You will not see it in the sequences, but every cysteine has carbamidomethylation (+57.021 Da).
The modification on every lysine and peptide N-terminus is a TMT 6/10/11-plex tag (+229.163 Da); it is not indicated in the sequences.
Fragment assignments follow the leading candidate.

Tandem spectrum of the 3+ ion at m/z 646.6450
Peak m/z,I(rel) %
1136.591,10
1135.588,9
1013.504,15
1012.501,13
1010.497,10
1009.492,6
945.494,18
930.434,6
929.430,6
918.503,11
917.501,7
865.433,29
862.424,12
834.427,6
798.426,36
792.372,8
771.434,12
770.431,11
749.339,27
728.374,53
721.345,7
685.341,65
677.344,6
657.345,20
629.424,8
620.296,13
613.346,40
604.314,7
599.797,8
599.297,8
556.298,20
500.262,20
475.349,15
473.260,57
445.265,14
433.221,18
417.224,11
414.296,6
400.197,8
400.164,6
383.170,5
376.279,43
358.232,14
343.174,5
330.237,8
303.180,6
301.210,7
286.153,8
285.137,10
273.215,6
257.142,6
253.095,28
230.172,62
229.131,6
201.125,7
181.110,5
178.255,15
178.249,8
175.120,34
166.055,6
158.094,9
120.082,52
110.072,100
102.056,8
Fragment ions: {"175.120": "y1", "303.180": "y2", "417.224": "y3", "677.344": "y5", "792.372": "y6", "929.430": "y7", "358.232": "b1", "473.260": "b2", "620.296": "b3", "749.339": "b4", "862.424": "b5", "1009.492": "b6", "158.094": "y1-NH3", "286.153": "y2-NH3", "400.197": "y3-NH3", "500.262": "y4-CH4SO", "613.346": "y5-CH4SO", "728.374": "y6-CH4SO", "865.433": "y7-CH4SO", "1012.501": "y8-CH4SO", "556.298": "b3-CH4SO", "685.341": "b4-CH4SO", "798.426": "b5-CH4SO", "945.494": "b6-CH4SO", "330.237": "a1", "445.265": "a2", "721.345": "a4", "834.427": "a5", "400.164": "internal FHD", "102.056": "Imm-E", "110.072": "Imm-H", "120.082": "Imm-F", "230.172": "whole tag", "930.434": "y7 iso1", "1013.504": "y8-CH4SO iso1"}
Matches:
  QDM[Oxidation]ELFHDLM[Oxidation]NQR (0.99)
PTMs: oxidation on M3 and oxidation on M10; Precursor mass error: +8.1 ppm; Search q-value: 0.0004; Protein: Flagellar protein FliT (Dhaf_4162, B8FTS8); Protein positions: 27-39; Organism: Desulfitobacterium hafniense

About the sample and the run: Taxonomy: Desulfitobacterium hafniense DCB-2. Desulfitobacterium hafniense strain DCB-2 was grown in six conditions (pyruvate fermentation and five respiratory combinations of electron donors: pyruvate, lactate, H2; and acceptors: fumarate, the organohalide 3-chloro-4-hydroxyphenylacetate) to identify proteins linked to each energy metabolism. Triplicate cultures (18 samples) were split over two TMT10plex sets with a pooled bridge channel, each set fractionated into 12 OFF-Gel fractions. Protease for the digest: trypsin. Instrument: Orbitrap Fusion Lumos (fragmentation by HCD).